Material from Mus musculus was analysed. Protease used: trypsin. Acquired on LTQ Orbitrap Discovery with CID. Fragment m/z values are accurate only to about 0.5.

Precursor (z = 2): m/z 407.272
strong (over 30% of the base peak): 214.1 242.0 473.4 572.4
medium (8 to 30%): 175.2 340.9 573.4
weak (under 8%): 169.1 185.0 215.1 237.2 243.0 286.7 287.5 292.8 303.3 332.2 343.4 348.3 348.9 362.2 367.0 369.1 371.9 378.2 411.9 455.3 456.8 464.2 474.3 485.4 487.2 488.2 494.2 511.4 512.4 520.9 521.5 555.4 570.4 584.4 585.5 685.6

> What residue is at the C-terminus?
R = arginine.

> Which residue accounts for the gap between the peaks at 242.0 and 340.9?
The residue mass of valine (V) is 99.1, which matches the gap of 98.9.

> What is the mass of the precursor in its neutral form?
By the relation M = (m/z − 1.00728) × 2, M is 812.529 Da.

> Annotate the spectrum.
175.2 y1 | 214.1 a2 | 242.0 b2 | 286.7 y5++ | 303.3 y2 | 340.9 b3 | 343.4 y6++ | 473.4 y4 | 474.3 y4 iso1 | 572.4 y5 | 573.4 y5 iso1 | 685.6 y6

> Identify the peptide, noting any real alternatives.
(cam)-ALVAVKR (85%)

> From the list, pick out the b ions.
b2 and b3.

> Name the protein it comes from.
Electron transfer flavoprotein subunit beta (Etfb, Q9DCW4), residues 6 to 12 (other genes whose proteins hold it: 1).

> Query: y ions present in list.
y1, y2, y4, y5 and y6.